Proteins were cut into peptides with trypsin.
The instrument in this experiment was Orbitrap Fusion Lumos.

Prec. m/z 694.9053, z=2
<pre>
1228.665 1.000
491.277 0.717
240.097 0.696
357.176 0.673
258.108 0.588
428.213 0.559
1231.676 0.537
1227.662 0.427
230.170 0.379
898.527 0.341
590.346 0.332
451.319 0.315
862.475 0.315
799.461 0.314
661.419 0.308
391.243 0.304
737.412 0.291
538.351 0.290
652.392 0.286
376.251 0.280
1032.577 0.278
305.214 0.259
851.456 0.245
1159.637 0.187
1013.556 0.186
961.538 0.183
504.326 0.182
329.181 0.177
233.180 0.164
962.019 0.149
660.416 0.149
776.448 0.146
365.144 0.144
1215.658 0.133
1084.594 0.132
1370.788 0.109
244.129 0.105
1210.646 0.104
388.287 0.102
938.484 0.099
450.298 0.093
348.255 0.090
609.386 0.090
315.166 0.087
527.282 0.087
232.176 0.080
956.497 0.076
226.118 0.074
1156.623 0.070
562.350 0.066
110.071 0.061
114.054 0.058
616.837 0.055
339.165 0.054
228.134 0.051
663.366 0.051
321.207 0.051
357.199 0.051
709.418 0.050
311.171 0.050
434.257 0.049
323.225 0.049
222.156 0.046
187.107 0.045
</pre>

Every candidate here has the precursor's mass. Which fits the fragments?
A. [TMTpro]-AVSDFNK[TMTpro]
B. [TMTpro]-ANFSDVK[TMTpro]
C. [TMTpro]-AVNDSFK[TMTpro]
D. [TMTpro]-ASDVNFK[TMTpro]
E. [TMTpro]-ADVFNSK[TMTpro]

The answer is [TMTpro]-ADVFNSK[TMTpro], option E.

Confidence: 99%
Marked peaks: 305.214 = cleaved tag, 348.255 = a1, 376.251 = b1, 451.319 = y1, 491.277 = b2, 538.351 = y2, 562.350 = a3, 590.346 = b3, 652.392 = y3, 709.418 = a4, 737.412 = b4, 799.461 = y4, 851.456 = b5, 898.527 = y5, 938.484 = b6, 1013.556 = y6